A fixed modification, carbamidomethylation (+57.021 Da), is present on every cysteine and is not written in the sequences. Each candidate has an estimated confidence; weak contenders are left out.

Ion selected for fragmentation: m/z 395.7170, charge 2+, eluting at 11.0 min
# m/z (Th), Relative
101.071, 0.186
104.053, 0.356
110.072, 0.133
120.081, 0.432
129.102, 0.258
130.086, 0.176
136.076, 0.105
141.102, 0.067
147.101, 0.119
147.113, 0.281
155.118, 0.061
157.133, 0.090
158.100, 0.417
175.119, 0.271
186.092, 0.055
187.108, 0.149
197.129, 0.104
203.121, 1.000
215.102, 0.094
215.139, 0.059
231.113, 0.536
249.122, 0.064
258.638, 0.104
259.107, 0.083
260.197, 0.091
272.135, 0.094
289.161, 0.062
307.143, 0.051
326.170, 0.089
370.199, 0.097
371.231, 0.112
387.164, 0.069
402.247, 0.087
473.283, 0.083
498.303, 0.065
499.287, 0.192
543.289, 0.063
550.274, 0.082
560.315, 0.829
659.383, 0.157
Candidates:
1) MVSALNR - 0.99
Mods: none
Matched intensity: 51%
Organism: Chlamydomonas reinhardtii
Measured neutral mass: 789.419 Da
Fragment annotation: 203.121 -> a_2, 560.315 -> y_5, 231.113 -> b_2, 104.053 -> immonium M, 175.119 -> y_1, 659.383 -> y_6, 187.108 -> internal VS, 371.231 -> internal VSAL, 272.135 -> y_2-NH3, 402.247 -> y_3, 473.283 -> y_4, 543.289 -> y_5-NH3, 289.161 -> y_2

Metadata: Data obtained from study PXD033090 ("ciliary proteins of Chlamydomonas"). Biological source: Chlamydomonas reinhardtii. Sample details: strain: 21gr (CC-1690, mt+); genotype: wild type; material: cilia. Digestion enzyme: trypsin. The peptide ions were fragmented by HCD; the mass spectrometer was Q Exactive HF.